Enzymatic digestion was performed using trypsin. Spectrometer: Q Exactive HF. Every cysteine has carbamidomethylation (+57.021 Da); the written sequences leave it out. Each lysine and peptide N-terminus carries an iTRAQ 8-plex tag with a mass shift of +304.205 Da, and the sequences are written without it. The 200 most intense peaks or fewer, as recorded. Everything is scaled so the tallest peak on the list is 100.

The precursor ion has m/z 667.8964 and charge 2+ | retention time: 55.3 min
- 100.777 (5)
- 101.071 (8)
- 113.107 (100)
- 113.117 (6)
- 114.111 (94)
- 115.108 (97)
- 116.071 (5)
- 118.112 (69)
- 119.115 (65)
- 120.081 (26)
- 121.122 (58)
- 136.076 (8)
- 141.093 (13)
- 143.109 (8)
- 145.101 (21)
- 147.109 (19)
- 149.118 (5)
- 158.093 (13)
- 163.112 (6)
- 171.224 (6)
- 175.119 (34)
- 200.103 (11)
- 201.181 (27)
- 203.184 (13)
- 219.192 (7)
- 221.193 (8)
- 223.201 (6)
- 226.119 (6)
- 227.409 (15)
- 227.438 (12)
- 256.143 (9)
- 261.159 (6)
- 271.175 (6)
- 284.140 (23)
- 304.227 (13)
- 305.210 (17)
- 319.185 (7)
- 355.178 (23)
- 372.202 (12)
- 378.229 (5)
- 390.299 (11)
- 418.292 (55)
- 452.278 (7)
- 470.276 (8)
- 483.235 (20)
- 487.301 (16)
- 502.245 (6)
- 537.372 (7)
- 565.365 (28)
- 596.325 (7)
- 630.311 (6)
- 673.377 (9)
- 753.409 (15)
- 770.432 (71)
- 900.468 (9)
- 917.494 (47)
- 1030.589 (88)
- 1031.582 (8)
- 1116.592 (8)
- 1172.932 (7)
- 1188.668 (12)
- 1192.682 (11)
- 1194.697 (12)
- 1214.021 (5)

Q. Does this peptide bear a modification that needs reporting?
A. No modification to report.

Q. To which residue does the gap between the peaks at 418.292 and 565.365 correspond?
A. gap=147.073; residue=phenylalanine (F); residue mass=147.068

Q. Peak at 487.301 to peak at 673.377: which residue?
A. Spacing 186.076 -> tryptophan (W), residue mass 186.079.

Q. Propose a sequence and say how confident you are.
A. LFPWAQIR
Match confidence: high, 98%
Runners-up: none found

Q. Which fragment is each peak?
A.
immonium Q	101.071
reporter ion	113.107
reporter ion	113.117
reporter ion	114.111
reporter ion	115.108
reporter ion	118.112
reporter ion	119.115
reporter ion	121.122
y1-NH3	158.093
y1	175.119
y2-NH3	271.175
tag ion	305.210
int(PWA)	355.178
a1	390.299
b1	418.292
y4-NH3	470.276
int(PWAQ)	483.235
y4	487.301
int(FPWA)	502.245
a2	537.372
b2	565.365
y5	673.377
y6-NH3	753.409
y6	770.432
y7-NH3	900.468
y7	917.494

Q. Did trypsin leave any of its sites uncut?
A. Zero missed sites.

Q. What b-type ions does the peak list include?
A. b1 and b2.

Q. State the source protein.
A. Leucyl-cystinyl aminopeptidase (LNPEP, A0A452EDG1), residues 156 to 163; it is shared, with other genes numbering 7.